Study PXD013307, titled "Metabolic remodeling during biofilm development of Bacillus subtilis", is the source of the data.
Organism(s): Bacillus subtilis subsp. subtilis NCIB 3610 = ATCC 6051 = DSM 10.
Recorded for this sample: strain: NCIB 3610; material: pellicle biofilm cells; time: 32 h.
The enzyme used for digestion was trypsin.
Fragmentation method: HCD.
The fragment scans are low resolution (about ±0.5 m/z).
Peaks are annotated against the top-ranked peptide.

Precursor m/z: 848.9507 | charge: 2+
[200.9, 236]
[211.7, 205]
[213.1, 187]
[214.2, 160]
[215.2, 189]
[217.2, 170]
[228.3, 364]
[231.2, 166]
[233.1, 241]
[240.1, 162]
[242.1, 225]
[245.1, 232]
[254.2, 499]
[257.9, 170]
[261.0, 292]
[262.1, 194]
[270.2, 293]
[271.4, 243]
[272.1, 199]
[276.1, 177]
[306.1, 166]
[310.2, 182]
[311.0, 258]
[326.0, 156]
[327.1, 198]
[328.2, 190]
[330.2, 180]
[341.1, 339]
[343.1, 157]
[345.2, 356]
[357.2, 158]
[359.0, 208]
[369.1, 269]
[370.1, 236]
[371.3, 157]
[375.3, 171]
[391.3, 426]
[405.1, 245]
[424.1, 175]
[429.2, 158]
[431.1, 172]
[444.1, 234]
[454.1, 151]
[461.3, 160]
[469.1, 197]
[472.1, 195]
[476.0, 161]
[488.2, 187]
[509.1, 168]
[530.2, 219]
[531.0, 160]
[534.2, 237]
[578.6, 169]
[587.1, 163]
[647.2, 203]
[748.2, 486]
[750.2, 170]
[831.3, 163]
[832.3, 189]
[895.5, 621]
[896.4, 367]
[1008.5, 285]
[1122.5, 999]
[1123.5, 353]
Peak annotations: 405.1 [y3 +TER], 534.2 [y4 +E], 647.2 [y5 +L], 748.2 [y6 +T], 895.5 [y7 +F], 1008.5 [y8 +I], 1122.5 [y9 +N], 272.1 [b3 +LSA], 476.0 [b5 +FG], 254.2 [b3-H2O], 896.4 [y7 isotope], 1123.5 [y9 isotope]
Peptide matches:
1. LSAFGVNIFTLETER 99%
Modified residues: none; Formula: C77H121N19O24; Error: +2.2 ppm; From protein: Riboflavin biosynthesis protein RibD (ribD, P17618); Protein positions: 255-269; Order not fixed by the main ion series: L1-A3, F4-G5, T13-R15